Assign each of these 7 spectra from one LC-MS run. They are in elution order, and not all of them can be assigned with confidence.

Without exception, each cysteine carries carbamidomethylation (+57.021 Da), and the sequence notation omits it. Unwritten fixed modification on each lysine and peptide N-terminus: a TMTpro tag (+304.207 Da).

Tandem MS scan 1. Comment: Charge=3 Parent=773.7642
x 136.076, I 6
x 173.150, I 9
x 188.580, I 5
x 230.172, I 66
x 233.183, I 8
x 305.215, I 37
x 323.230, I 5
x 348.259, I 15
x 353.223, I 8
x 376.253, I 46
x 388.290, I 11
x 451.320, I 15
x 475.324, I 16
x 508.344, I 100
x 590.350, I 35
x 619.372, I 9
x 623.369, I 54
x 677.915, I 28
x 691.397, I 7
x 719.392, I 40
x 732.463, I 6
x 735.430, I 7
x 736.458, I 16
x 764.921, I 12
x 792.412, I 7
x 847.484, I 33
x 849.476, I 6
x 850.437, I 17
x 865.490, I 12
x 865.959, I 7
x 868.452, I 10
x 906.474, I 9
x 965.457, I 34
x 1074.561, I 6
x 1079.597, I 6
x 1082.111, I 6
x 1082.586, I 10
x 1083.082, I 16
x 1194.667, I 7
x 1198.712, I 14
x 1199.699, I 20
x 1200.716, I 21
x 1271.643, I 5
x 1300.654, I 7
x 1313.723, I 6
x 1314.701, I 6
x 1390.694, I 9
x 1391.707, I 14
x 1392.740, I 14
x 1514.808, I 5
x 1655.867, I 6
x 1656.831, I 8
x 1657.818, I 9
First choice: unidentified
Precursor neutral mass: 2318.271 Da

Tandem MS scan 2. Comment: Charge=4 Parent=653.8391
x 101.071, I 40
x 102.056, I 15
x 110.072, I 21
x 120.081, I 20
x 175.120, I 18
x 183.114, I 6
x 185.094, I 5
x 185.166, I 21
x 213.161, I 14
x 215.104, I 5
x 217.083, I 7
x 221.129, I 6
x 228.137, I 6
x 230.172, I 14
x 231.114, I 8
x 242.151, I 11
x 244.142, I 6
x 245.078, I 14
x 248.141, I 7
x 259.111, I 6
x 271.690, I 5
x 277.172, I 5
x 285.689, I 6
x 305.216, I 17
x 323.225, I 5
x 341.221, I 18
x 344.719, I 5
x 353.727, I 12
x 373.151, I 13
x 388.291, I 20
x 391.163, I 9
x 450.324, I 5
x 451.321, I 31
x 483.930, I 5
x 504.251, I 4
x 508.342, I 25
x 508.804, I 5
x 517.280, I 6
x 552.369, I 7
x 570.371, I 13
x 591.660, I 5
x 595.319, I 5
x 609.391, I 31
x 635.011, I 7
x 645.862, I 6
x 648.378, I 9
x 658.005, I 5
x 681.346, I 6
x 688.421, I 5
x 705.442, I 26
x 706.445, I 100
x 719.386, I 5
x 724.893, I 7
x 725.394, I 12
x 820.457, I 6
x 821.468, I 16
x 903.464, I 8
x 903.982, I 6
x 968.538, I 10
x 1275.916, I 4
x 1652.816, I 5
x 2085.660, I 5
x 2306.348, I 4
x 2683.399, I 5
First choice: unidentified
Precursor neutral mass: 2611.327 Da

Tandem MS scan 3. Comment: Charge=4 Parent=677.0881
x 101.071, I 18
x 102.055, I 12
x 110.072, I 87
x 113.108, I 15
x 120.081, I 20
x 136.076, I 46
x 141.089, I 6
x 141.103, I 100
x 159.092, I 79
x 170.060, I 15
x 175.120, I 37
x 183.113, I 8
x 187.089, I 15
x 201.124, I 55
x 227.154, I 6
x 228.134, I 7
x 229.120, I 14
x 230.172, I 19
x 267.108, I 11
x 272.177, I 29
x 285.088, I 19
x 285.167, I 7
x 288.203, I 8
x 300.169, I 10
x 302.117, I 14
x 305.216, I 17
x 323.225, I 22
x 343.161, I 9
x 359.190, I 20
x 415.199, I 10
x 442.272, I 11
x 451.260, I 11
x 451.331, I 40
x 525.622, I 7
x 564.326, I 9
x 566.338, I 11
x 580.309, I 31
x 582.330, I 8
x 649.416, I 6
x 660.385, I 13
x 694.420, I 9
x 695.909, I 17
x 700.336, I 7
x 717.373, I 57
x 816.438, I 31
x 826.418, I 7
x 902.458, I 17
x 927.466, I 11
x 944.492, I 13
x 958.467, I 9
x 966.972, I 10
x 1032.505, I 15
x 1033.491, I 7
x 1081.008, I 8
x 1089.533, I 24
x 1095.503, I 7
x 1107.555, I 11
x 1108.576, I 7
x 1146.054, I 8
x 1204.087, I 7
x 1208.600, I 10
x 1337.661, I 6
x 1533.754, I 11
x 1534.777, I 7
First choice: unidentified
Precursor neutral mass: 2704.323 Da

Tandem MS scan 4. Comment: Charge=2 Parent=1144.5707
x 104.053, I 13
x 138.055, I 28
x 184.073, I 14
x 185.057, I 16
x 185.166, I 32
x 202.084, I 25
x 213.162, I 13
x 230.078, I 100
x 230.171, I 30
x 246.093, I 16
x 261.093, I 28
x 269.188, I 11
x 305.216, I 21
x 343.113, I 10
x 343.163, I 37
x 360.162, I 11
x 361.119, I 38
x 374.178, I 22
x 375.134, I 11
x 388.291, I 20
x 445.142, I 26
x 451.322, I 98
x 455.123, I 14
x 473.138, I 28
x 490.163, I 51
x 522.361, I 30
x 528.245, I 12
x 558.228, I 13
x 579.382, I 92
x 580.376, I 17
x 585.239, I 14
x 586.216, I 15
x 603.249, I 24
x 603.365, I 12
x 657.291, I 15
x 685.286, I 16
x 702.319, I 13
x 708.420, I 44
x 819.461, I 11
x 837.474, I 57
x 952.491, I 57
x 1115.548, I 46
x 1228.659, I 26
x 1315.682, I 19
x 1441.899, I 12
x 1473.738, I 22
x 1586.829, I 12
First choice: not identified
Precursor neutral mass: 2287.127 Da

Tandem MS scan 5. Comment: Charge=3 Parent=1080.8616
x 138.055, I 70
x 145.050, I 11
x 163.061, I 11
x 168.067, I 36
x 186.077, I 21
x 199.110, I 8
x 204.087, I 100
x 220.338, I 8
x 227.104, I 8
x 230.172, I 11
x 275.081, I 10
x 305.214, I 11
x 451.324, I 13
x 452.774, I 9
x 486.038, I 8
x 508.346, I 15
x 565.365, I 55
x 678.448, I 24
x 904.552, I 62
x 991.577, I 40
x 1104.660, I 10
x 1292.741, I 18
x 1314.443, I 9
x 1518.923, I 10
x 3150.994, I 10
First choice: VTSGVRPGCPGHCSSYGSNCHNGGK (0.60)
Precursor neutral mass: 3239.563 Da
Peak labels:
x 138.055, I 70, ion none
x 145.050, I 11, ion none
x 163.061, I 11, ion none
x 168.067, I 36, ion none
x 186.077, I 21, ion none
x 199.110, I 8, ion none
x 204.087, I 100, ion none
x 220.338, I 8, ion none
x 227.104, I 8, ion none
x 230.172, I 11, ion none
x 275.081, I 10, ion none
x 305.214, I 11, ion whole tag
x 451.324, I 13, ion y1+
x 452.774, I 9, ion b6++
x 486.038, I 8, ion none
x 508.346, I 15, ion y2+
x 565.365, I 55, ion y3+
x 678.448, I 24, ion none
x 904.552, I 62, ion b6+
x 991.577, I 40, ion none
x 1104.660, I 10, ion none
x 1292.741, I 18, ion none
x 1314.443, I 9, ion none
x 1518.923, I 10, ion none
x 3150.994, I 10, ion none

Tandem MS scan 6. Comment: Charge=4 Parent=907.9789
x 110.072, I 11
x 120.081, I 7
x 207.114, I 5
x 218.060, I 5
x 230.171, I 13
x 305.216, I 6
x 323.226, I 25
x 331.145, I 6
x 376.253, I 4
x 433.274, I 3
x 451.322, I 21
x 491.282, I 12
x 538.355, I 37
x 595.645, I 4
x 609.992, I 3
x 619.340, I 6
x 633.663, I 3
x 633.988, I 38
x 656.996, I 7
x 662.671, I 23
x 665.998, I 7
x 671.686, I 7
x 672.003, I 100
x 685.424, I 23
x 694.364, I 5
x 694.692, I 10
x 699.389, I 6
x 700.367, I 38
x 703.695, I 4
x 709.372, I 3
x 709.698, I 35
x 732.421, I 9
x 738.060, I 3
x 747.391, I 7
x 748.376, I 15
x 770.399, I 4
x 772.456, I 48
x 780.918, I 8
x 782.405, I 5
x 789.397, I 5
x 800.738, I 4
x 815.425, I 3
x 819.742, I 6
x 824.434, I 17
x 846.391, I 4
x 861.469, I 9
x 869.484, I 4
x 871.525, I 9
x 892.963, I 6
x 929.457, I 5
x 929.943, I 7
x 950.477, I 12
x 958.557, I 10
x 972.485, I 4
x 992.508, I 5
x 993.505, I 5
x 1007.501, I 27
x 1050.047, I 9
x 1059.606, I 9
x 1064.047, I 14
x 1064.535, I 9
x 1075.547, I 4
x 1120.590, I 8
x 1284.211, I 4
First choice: TTPPEAAQNGQSPM[Oxidation]AALILVADNAGGSHASK (0.45)
Precursor neutral mass: 3627.886 Da
Peak labels:
x 110.072, I 11, ion imm(H)
x 120.081, I 7, ion none
x 207.114, I 5, ion none
x 218.060, I 5, ion none
x 230.171, I 13, ion none
x 305.216, I 6, ion whole tag
x 323.226, I 25, ion none
x 331.145, I 6, ion none
x 376.253, I 4, ion none
x 433.274, I 3, ion none
x 451.322, I 21, ion y1+
x 491.282, I 12, ion none
x 538.355, I 37, ion y2+
x 595.645, I 4, ion none
x 609.992, I 3, ion none
x 619.340, I 6, ion none
x 633.663, I 3, ion none
x 633.988, I 38, ion none
x 656.996, I 7, ion none
x 662.671, I 23, ion none
x 665.998, I 7, ion none
x 671.686, I 7, ion none
x 672.003, I 100, ion none
x 685.424, I 23, ion none
x 694.364, I 5, ion none
x 694.692, I 10, ion none
x 699.389, I 6, ion none
x 700.367, I 38, ion y12-H2O++
x 703.695, I 4, ion none
x 709.372, I 3, ion y12++
x 709.698, I 35, ion none
x 732.421, I 9, ion none
x 738.060, I 3, ion none
x 747.391, I 7, ion none
x 748.376, I 15, ion none
x 770.399, I 4, ion none
x 772.456, I 48, ion none
x 780.918, I 8, ion none
x 782.405, I 5, ion none
x 789.397, I 5, ion none
x 800.738, I 4, ion none
x 815.425, I 3, ion none
x 819.742, I 6, ion none
x 824.434, I 17, ion none
x 846.391, I 4, ion none
x 861.469, I 9, ion none
x 869.484, I 4, ion none
x 871.525, I 9, ion none
x 892.963, I 6, ion none
x 929.457, I 5, ion none
x 929.943, I 7, ion none
x 950.477, I 12, ion none
x 958.557, I 10, ion none
x 972.485, I 4, ion none
x 992.508, I 5, ion none
x 993.505, I 5, ion none
x 1007.501, I 27, ion none
x 1050.047, I 9, ion none
x 1059.606, I 9, ion none
x 1064.047, I 14, ion none
x 1064.535, I 9, ion none
x 1075.547, I 4, ion none
x 1120.590, I 8, ion none
x 1284.211, I 4, ion none

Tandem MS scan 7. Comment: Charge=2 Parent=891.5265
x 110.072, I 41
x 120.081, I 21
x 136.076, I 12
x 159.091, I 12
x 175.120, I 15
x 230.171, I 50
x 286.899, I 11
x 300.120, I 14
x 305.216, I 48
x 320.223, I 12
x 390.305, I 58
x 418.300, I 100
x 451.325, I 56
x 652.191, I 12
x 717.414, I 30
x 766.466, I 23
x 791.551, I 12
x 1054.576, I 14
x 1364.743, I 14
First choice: not identified
Precursor neutral mass: 1781.038 Da

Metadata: The sample material stems from Mus musculus. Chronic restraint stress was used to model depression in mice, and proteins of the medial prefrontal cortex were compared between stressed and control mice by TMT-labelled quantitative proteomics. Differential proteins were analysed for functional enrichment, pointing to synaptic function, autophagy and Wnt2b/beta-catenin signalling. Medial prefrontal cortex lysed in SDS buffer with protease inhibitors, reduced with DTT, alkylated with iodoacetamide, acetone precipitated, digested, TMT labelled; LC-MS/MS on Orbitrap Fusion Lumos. Proteins were proteolysed with trypsin. The mass spectrometer was Orbitrap Fusion Lumos.